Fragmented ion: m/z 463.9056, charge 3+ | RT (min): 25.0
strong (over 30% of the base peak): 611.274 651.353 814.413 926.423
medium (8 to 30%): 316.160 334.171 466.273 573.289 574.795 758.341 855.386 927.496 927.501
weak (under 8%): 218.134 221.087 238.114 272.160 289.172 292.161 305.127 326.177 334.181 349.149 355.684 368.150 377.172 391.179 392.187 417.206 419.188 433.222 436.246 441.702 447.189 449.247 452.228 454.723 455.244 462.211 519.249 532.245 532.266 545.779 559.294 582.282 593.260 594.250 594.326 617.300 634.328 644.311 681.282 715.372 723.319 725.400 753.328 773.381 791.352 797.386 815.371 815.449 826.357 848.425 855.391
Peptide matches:
#1 EIGYLYGQYKR (0.99)
PTMs: none | Elemental formula: C65H96N16O18 | Measured neutral mass: 1388.695 Da | Order not fixed by the main ion series: E1-G3, Y9-R11
Explained peaks: 466.273 -> y3 | 594.326 -> y4 | 651.353 -> y5 | 326.177 -> y5++ | 814.413 -> y6 | 927.501 -> y7 | 545.779 -> y8++ | 449.247 -> y3-NH3 | 634.328 -> y5-NH3 | 797.386 -> y6-NH3 | 272.160 -> a3 | 334.171 -> internal IGY | 349.149 -> internal YGQ

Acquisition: The enzyme used for digestion was trypsin.